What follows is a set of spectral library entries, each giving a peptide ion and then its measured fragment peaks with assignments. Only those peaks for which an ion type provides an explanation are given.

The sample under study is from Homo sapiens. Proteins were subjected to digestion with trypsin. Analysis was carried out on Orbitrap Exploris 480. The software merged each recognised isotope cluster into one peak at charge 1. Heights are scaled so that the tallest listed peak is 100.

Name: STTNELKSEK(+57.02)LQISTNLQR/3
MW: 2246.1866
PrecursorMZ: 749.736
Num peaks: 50
161.092 24 a2
171.076 16 b2-H2O
175.119 24 y1
189.087 24 b2
214.155 4 int LQ-CO
216.098 15 int TN
242.150 7 int LQ
242.186 4 int LK
244.093 11 int NE
272.124 18 b3-H2O
286.151 4 y2-NH3
303.178 7 y2
345.140 14 int TNE
357.177 6 int NEL
386.168 4 b4-H2O
416.263 4 y3
471.262 6 y8-H2O^2+
515.210 3 b5-H2O
516.192 4 b5-NH3
530.302 12 y4
533.221 12 b5
629.367 6 y10^2+
631.352 23 y5
644.842 10 b11^2+
646.304 4 b6
653.357 8 y16^3+
687.043 12 y17^3+
708.870 20 b12^2+
718.384 100 y6
737.405 15 y12^2+
743.735 10 parent-H2O^3+
744.066 24 parent-NH3^3+
765.413 10 b13^2+
792.941 4 y13-NH3^2+
801.453 23 y13^2+
831.469 73 y7
857.994 18 y14^2+
922.516 8 y15^2+
942.502 13 y8-NH3
959.527 60 y8
971.027 4 y16-NH3^2+
979.537 11 y16^2+
990.473 6 b9
1021.549 4 y17-NH3^2+
1030.061 15 y17^2+
1072.611 26 y9
1175.590 4 b10
1257.729 7 y10
1288.674 6 b11
1473.802 11 y12
Assignment confidence: good, 90%

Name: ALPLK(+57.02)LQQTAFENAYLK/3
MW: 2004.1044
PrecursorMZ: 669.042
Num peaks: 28
157.134 100 a2
183.149 15 int LP-CO
185.129 32 b2
211.144 7 int LP
242.150 6 int LQ
260.197 14 y2
277.119 4 int FE
282.181 10 b3
396.261 19 int PLK(+57.02)
423.261 11 y3
442.730 4 y7^2+
494.297 5 y4
509.345 7 int LPLK(+57.02)
607.668 14 y15^3+
608.340 21 y5
637.405 13 int PLK(+57.02)LQ
737.383 20 y6
765.463 8 int PLK(+57.02)LQQ
805.931 9 y13^2+
862.473 5 y14^2+
884.451 44 y7
902.488 5 y15-NH3^2+
910.999 54 y15^2+
955.488 25 y8
1056.535 16 y9
1184.594 5 y10
1312.653 7 y11
1425.735 8 y12
Assignment confidence: good, 90%

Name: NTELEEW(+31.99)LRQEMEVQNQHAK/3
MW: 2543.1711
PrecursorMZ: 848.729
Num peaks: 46
188.103 47 a2
198.087 26 b2-H2O
199.071 15 b2-NH3
203.103 8 int TE-CO
209.103 11 int HA
213.087 6 int TE-H2O
215.139 9 int EL-CO
216.098 100 b2
218.150 10 y2
228.134 4 int VQ
231.098 13 int TE
243.109 5 int QN
243.133 7 int EL
327.130 27 b3-H2O
328.113 10 b3-NH3
345.140 28 b3
355.209 23 y3
440.213 5 b4-H2O
458.225 9 b4
466.239 4 y4-NH3
597.311 13 y5
708.343 6 y6-NH3
725.369 13 y6
749.365 11 y12^2+
805.907 9 y13^2+
810.716 4 y19^3+
824.438 14 y7
842.727 11 parent-H2O^3+
843.059 25 parent-NH3^3+
906.426 10 y14-NH3^2+
914.940 12 y14^2+
953.481 12 y8
970.460 6 y15-H2O^2+
970.953 12 y15-NH3^2+
979.463 36 y15^2+
1034.980 10 y16-H2O^2+
1035.477 15 y16-NH3^2+
1043.984 67 y16^2+
1084.520 10 y9
1091.521 4 y17-H2O^2+
1092.013 12 y17-NH3^2+
1100.526 67 y17^2+
1156.041 12 y18-H2O^2+
1165.047 51 y18^2+
1215.569 5 y19^2+
1341.619 4 y11
Assignment confidence: good, 90%

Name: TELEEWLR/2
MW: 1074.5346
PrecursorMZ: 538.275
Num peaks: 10
175.119 19 y1
203.102 69 a2
231.097 78 b2
288.203 6 y2
344.182 7 b3
474.282 14 y3
603.325 25 y4
732.367 53 y5
845.450 100 y6
974.498 7 y7
Assignment confidence: firm, 99%